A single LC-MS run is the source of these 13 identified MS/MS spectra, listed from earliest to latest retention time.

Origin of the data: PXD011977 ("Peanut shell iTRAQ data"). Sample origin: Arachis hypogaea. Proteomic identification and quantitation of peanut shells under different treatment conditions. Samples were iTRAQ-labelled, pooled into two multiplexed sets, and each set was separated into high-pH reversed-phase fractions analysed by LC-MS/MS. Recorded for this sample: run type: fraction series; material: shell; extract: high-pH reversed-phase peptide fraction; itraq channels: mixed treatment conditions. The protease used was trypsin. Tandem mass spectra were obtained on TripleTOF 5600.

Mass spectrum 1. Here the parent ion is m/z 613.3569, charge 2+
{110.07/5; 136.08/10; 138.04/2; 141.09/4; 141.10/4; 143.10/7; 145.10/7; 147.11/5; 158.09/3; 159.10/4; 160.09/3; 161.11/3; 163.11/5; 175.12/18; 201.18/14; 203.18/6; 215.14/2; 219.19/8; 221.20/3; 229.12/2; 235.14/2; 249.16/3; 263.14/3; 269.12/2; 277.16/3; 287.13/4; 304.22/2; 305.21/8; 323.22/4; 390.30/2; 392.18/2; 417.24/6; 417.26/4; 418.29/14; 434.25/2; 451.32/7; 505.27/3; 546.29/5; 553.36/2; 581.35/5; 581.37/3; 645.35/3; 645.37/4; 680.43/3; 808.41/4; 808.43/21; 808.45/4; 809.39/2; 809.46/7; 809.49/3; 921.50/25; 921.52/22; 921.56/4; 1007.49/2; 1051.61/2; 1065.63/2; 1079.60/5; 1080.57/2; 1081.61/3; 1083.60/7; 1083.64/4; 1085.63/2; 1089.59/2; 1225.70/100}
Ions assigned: 175.12 is y1 +R | 417.24 is y3 +IE | 546.29 is y4 +E | 645.35 is y5 +V | 808.43 is y6 +Y | 418.29 is b1 +[iTRAQ8plex]-I | 581.35 is b2 +Y | 680.43 is b3 +V | 809.46 is b4 +E | 1051.61 is b6 +IE | 158.09 is y1-NH3 | 287.13 is y2-NH3 | 390.30 is a1 | 553.36 is a2 | 1225.70 is parent | 392.18 is YVE internal | 505.27 is YVEI internal | 136.08 is Y immonium
ID: [iTRAQ8plex]-IYVEIER, high
Formula: C49[13C]7H92N13[15N]O16; Mass error: -2.3 ppm; Matched intensity: 48%

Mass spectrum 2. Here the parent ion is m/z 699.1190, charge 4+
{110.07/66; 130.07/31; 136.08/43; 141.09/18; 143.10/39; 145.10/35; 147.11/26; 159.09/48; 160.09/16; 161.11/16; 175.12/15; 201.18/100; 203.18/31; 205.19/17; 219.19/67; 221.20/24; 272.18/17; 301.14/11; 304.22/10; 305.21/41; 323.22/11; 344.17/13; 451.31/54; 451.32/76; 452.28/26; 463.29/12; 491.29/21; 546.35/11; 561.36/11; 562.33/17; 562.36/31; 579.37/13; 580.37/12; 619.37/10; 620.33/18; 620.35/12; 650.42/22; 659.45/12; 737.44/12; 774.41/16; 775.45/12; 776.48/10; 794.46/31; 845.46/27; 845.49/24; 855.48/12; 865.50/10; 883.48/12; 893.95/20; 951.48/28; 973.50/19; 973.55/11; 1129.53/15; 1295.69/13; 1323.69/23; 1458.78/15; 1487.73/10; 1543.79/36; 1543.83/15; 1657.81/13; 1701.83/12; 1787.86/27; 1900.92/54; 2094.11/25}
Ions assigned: 451.31 is y1 +K[iTRAQ8plex] | 579.37 is y2 +Q | 650.42 is y3 +A | 737.44 is y4 +S | 794.46 is y5 +G | 491.29 is b1 +[iTRAQ8plex]-W | 620.33 is b2 +E | 1323.69 is b8 | 1543.79 is b10 +YG | 893.95 is b12++ +WG | 1900.92 is b13 +N | 561.36 is y2-H2O | 562.36 is y2-NH3 | 463.29 is a1 | 1295.69 is a8 | 136.08 is Y immonium | 159.09 is W immonium | 305.21 is whole tag | 160.09 is W immonium M+1
ID: [iTRAQ8plex]-WEYSTRPVYGWGNVGSAQK[iTRAQ8plex], high
Formula: C114[13C]14H189N33[15N]2O35; Mass error: -1.0 ppm; Matched intensity: 33%; Protein match: Tocopherol cyclase (Ahy_A10g048154, A0A445B4E1)

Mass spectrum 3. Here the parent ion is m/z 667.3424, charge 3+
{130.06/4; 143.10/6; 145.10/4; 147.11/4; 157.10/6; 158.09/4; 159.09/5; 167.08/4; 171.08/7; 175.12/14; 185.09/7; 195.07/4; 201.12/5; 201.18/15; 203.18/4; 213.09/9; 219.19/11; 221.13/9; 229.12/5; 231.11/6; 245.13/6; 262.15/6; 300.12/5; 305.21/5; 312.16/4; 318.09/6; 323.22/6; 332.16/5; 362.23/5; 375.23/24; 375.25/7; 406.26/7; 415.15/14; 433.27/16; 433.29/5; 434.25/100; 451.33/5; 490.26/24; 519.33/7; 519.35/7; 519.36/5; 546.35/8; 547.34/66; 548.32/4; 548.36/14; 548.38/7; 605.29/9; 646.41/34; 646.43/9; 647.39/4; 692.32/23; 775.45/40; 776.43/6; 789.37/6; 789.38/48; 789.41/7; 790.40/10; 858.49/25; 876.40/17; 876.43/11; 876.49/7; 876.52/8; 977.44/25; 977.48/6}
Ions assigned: 175.12 is y1 +R | 262.15 is y2 +S | 375.23 is y3 +L | 490.26 is y4 +D | 605.29 is y5 +D | 692.32 is y6 +S | 789.37 is y7 +P | 876.40 is y8 +S | 977.44 is y9 +T | 434.25 is b1 +[iTRAQ8plex]-E | 547.34 is b2 +I | 646.41 is b3 +V | 775.45 is b4 +E | 876.49 is b5 +T | 158.09 is y1-NH3 | 245.13 is y2-NH3 | 858.49 is b5-H2O | 406.26 is a1 | 519.35 is a2 | 157.10 is SP-CO internal | 167.08 is SP-H2O internal | 185.09 is SP internal | 201.12 is LS internal | 229.12 is VE internal | 300.12 is PSD internal | 318.09 is SDD internal | 415.15 is PSDD internal | 305.21 is whole tag
ID: [iTRAQ8plex]-EIVETFTSPSDDLSR, high
Formula: C79[13C]7H138N21[15N]O32; Mass error: +0.1 ppm; Matched intensity: 63%

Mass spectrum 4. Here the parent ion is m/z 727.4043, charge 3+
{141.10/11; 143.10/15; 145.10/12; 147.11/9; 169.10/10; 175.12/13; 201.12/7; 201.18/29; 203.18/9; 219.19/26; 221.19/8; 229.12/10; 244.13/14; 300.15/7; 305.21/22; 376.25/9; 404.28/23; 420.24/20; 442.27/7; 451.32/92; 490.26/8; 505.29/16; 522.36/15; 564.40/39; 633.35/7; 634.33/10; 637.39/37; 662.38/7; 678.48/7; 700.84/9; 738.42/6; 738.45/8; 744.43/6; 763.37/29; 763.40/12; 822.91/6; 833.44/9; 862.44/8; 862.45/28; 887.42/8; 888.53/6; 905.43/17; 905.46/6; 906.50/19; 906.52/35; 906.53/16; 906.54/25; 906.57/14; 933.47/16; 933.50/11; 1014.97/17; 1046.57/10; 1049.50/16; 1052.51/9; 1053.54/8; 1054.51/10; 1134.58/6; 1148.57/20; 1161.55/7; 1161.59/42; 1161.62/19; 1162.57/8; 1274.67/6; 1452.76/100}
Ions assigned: 451.32 is y1 +K[iTRAQ8plex] | 637.39 is y2 +W | 738.45 is y3 +T | 906.53 is y5 +PA | 376.25 is b1 +[iTRAQ8plex]-A | 505.29 is b2 +E | 634.33 is b3 +E | 763.37 is b4 +E | 862.45 is b5 +V | 933.47 is b6 +A | 1046.57 is b7 +L | 1161.59 is b8 +D | 1274.67 is b9 +I | 888.53 is y5-H2O | 300.15 is EVA internal | 305.21 is whole tag
ID: [iTRAQ8plex]-AEEEVALDIPATWK[iTRAQ8plex], high
Formula: C85[13C]14H158N22[15N]2O30; Mass error: -3.5 ppm; Matched intensity: 33%

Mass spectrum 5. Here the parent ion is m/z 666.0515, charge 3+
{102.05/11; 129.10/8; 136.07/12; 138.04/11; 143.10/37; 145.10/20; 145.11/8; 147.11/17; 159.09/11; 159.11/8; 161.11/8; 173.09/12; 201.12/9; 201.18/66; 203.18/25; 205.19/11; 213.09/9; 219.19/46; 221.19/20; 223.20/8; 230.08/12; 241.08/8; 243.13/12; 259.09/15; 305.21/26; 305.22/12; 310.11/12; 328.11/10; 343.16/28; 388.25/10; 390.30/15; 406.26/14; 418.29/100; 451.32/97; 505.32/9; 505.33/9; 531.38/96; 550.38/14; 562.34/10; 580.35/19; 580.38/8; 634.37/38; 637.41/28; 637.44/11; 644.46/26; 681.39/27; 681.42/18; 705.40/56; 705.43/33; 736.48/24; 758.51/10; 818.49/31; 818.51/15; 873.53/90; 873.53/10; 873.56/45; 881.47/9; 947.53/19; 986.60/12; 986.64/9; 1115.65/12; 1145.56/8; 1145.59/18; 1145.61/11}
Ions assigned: 451.32 is y1 +K[iTRAQ8plex] | 580.35 is y2 +E | 681.42 is y3 +T | 881.47 is y5 +AE | 418.29 is b1 +[iTRAQ8plex]-L | 531.38 is b2 +L | 644.46 is b3 +L | 758.51 is b4 +N | 873.53 is b5 +D | 986.60 is b6 +L | 1115.65 is b7 +E | 562.34 is y2-H2O | 390.30 is a1 | 343.16 is LND internal | 102.05 is E immonium
ID: [iTRAQ8plex]-LLLNDLEAETEK[iTRAQ8plex], high
Formula: C74[13C]14H150N20[15N]2O29; Mass error: -1.1 ppm; Matched intensity: 32%
Apparently also in the isolation window: [iTRAQ8plex]-TVEAIEESVVSVK[iTRAQ8plex] (3+, m/z 666.72): 634.37 is b3 | 736.48 is y4 | 818.49 is b5 | 947.53 is b6

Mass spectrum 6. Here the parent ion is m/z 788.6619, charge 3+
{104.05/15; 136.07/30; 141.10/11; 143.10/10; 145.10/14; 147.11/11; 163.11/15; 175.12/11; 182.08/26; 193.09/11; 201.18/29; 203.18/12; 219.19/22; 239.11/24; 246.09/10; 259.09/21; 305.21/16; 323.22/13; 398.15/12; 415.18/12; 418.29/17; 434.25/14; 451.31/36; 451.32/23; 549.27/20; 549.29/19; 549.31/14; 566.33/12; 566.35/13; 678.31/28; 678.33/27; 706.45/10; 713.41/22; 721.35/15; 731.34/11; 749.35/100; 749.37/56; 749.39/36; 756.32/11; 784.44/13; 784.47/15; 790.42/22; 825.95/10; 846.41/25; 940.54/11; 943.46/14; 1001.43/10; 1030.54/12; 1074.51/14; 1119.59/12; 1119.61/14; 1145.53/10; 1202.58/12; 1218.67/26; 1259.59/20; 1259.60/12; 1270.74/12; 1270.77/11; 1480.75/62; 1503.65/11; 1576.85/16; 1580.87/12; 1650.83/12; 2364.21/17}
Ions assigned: 182.08 is y1 +Y | 239.11 is y2 +G | 549.29 is b2 +[iTRAQ8plex]-ED | 678.33 is b3 +E | 749.37 is b4 +A | 846.41 is b5 +P | 943.46 is b6 +P | 1074.51 is b7 +M | 1145.53 is b8 +A | 1202.58 is b9 +G | 1259.59 is b10 +G | 731.34 is b4-H2O | 246.09 is GGM internal | 104.05 is M immonium | 136.07 is Y immonium | 305.21 is whole tag
ID: [iTRAQ8plex]-EDEAPPMAGGMGGMGGMGGMGY, high
Formula: C89[13C]7H150N25[15N]O33S5; Mass error: -1.2 ppm; Matched intensity: 27%; Protein match: Chaperonin CPN60-2 (Ahy_A09g042888, A0A445BH25)

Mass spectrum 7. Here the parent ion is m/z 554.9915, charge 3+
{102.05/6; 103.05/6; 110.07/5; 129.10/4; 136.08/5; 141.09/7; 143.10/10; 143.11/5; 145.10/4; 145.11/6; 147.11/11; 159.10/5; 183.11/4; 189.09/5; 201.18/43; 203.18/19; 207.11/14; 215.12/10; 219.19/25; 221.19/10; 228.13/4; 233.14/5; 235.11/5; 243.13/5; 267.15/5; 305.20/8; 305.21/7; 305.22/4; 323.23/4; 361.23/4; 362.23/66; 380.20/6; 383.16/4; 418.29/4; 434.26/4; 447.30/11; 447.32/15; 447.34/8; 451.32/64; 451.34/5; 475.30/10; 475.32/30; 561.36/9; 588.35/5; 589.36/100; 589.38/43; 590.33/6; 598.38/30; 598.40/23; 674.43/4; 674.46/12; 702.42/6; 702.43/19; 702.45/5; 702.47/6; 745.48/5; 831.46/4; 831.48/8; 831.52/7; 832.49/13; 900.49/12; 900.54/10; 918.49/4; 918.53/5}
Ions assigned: 451.32 is y1 +K[iTRAQ8plex] | 598.40 is y2 +F | 832.49 is y4 +SF | 362.23 is b1 +[iTRAQ8plex]-G | 475.32 is b2 +L | 589.36 is b3 +N | 702.45 is b4 +L | 831.48 is b5 +E | 918.53 is b6 +S | 900.49 is b6-H2O | 447.32 is a2 | 561.36 is a3 | 228.13 is LN internal | 235.11 is SF internal | 243.13 is LE internal | 102.05 is E immonium
ID: [iTRAQ8plex]-GLNLESFFK[iTRAQ8plex], high
Formula: C64[13C]14H123N17[15N]2O20; Mass error: -4.5 ppm; Matched intensity: 45%

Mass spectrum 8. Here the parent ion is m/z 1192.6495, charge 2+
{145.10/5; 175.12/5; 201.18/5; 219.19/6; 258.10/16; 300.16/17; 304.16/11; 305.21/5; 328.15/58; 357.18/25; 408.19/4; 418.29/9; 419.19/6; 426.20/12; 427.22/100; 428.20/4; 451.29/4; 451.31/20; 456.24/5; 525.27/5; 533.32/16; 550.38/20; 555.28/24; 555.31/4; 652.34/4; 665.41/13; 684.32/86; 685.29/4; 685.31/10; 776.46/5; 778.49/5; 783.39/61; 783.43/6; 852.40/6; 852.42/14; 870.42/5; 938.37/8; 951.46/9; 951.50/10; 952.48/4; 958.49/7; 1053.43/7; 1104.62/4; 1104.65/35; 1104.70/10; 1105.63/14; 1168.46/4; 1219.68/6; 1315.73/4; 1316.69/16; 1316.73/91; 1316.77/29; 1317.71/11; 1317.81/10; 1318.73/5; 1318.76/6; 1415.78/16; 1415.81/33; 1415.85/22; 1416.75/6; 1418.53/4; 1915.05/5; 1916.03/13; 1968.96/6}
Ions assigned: 451.31 is y1 +K[iTRAQ8plex] | 550.38 is y2 +V | 665.41 is y3 +D | 778.49 is y4 +I | 1104.65 is y7 +PTQ | 1219.68 is y8 +D | 1316.73 is y9 +P | 1415.81 is y10 +V | 328.15 is b3 +[Acetyl]-ADV | 427.22 is b4 +V | 555.28 is b5 +Q | 684.32 is b6 +E | 783.39 is b7 +V | 870.42 is b8 +S | 951.46 is b9-H2O | 300.16 is a3 | 456.24 is VVQE internal | 305.21 is whole tag
ID: [Acetyl]-ADVVQEVSVVPDPTQIDVK[iTRAQ8plex], high
Formula: C98[13C]7H174N25[15N]O36; Mass error: +2.3 ppm; Matched intensity: 59%; Protein match: Small ribosomal subunit protein uS7 domain-containing protein (Ahy_A02g004975, A0A445E5B5)

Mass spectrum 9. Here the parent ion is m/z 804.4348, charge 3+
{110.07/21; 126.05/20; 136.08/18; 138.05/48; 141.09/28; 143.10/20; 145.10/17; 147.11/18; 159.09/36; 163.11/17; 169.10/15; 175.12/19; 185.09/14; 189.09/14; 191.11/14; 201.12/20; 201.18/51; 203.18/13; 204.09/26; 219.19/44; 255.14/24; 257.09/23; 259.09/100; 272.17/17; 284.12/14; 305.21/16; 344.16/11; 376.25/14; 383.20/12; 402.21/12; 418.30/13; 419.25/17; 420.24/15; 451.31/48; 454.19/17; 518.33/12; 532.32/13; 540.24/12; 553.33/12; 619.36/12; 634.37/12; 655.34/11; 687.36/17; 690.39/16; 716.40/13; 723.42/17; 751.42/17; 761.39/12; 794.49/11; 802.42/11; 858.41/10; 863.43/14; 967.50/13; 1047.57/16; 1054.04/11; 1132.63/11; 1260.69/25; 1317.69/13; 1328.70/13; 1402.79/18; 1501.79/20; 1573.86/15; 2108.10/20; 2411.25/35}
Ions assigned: 175.12 is y1 +R | 272.17 is y2 +P | 532.32 is y4 +LF | 619.36 is y5 +S | 690.39 is y6 +A | 376.25 is b1 +[iTRAQ8plex]-A | 255.14 is y2-NH3 | 402.21 is y3-NH3 | 802.42 is y7-NH3 | 1047.57 is y9-H2O | 1328.70 is b10-H2O | 305.21 is whole tag
ID: [iTRAQ8plex]-ASERDPSLVSVFEASLFPR, fairly high
Formula: C101[13C]7H171N28[15N]O33; Mass error: +1.1 ppm; Matched intensity: 14%

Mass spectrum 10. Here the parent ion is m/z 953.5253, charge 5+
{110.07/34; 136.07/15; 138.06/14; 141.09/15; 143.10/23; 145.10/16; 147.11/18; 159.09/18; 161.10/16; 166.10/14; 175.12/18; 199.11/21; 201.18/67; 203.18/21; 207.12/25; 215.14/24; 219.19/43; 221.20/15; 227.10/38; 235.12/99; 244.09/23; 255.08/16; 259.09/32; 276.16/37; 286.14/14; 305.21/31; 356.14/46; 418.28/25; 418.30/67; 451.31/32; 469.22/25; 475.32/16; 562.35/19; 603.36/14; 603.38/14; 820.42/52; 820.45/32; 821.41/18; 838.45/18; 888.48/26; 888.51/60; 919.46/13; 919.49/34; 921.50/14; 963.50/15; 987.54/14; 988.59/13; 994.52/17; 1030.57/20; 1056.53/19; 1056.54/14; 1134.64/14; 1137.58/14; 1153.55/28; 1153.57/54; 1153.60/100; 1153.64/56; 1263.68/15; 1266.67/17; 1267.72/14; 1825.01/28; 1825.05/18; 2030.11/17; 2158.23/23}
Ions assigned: 175.12 is y1 +R | 276.16 is y2 +T | 820.42 is y8 | 919.49 is y9 +V | 1056.54 is y10 +H | 1153.60 is y11 +P | 1266.67 is y12 +L | 418.30 is b1 +[iTRAQ8plex]-L | 475.32 is b2 +G | 603.38 is b4 +GA | 888.51 is b7 +GLD | 1134.64 is b9 +VF | 1263.68 is b10 +E | 1825.01 is b12 +K[iTRAQ8plex]E | 2158.23 is b15 +PHV | 838.45 is b18+++ +PEE | 987.54 is y19-NH3++ | 356.14 is PEE internal | 469.22 is PEEL internal | 110.07 is H immonium | 305.21 is whole tag
ID: [iTRAQ8plex]-LGGAGLDVFEK[iTRAQ8plex]EPHVPEELFGLENVVLLPHVGSATVETR, fairly high
Formula: C202[13C]14H344N54[15N]2O64; Mass error: +2.2 ppm; Matched intensity: 39%

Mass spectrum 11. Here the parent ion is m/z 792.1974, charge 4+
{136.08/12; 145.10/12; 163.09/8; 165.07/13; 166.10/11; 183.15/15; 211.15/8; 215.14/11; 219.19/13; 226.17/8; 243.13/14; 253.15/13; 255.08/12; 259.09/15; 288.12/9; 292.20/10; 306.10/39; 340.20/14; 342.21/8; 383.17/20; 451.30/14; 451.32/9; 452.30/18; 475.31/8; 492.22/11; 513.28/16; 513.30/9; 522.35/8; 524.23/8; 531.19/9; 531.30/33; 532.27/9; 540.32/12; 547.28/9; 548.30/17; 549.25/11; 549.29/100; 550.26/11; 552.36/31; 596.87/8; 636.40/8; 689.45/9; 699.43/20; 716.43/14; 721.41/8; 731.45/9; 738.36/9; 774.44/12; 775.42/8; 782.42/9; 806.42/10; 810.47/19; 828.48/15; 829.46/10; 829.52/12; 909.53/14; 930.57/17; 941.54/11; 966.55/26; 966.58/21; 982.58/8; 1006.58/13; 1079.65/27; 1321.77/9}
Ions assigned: 451.32 is y1 +K[iTRAQ8plex] | 552.36 is y2 +T | 699.43 is y3 +F | 828.48 is y4 +E | 810.47 is b5 | 909.53 is b6 +V | 966.55 is b7 +G | 1079.65 is b8 +I | 1321.77 is b10 +LE | 775.42 is y11-H2O++ | 288.12 is EGT internal | 136.08 is Y immonium
ID: [iTRAQ8plex]-FTISGVGILEIYEGTPLEIEFTK[iTRAQ8plex] as its M+1 isotope, fairly high
Formula: C134[13C]14H234N30[15N]2O43; Matched intensity: 21%

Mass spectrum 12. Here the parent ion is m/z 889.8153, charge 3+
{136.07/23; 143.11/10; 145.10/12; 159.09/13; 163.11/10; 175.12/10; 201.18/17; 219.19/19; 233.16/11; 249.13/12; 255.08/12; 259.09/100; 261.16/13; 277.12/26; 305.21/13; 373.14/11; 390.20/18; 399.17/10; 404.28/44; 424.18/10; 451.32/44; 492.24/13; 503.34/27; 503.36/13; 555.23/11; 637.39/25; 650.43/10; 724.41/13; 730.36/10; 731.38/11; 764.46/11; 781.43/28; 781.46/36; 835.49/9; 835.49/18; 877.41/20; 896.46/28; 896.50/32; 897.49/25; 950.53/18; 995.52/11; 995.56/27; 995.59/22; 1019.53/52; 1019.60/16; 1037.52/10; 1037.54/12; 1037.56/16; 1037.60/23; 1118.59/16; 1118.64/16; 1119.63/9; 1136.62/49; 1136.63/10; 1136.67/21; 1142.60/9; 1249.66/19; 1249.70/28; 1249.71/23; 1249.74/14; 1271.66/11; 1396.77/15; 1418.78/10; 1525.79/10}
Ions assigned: 451.32 is y1 +K[iTRAQ8plex] | 637.39 is y2 +W | 781.46 is y4 +GS | 995.56 is y6 +VD | 1142.60 is y7 +F | 1271.66 is y8 +E | 404.28 is b1 +[iTRAQ8plex]-V | 503.34 is b2 +V | 650.43 is b3 +F | 764.46 is b4 +N | 835.49 is b5 +A | 950.53 is b6 +D | 1037.56 is b7 +S | 1136.63 is b8 +V | 1249.71 is b9 +L | 1396.77 is b10 +F | 1525.79 is b11 +E | 1019.53 is b7-H2O | 1118.59 is b8-H2O | 390.20 is LFE internal | 305.21 is whole tag
ID: [iTRAQ8plex]-VVFNADSVLFEFVDGSWK[iTRAQ8plex], high
Formula: C112[13C]14H187N27[15N]2O34; Mass error: +1.3 ppm; Matched intensity: 36%; Protein match: RanBD1 domain-containing protein (Ahy_A07g037366, A0A445CIJ3)

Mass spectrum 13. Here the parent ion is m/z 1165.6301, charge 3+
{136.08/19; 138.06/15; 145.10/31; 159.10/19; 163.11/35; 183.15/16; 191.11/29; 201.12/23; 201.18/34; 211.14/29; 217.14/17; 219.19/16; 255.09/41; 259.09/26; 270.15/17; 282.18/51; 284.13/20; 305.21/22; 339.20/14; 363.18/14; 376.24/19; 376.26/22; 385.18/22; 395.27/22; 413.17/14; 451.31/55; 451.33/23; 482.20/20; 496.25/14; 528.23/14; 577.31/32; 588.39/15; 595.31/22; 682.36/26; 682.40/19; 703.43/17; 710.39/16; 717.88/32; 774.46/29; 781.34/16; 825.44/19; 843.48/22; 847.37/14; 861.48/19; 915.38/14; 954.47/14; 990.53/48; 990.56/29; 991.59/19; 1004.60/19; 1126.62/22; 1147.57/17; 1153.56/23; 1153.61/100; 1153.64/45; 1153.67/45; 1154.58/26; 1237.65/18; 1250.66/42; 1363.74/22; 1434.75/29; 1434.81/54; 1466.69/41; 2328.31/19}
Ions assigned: 451.31 is y1 +K[iTRAQ8plex] | 825.44 is y4 +DMQ | 954.47 is y5 +E | 1466.69 is y10 | 703.43 is b4 | 774.46 is b5 +A | 990.53 is b7 +SE | 1153.61 is b8 +Y | 1250.66 is b9 +P | 1363.74 is b10 +L | 1434.75 is b11 +A | 843.48 is b6-H2O | 282.18 is PLA internal | 136.08 is Y immonium
ID: [iTRAQ8plex]-AIVDASEYPLAIILVGVGDGPWEDMQK[iTRAQ8plex], fairly high
Formula: C145[13C]14H252N36[15N]2O47S; Mass error: +1.6 ppm; Matched intensity: 31%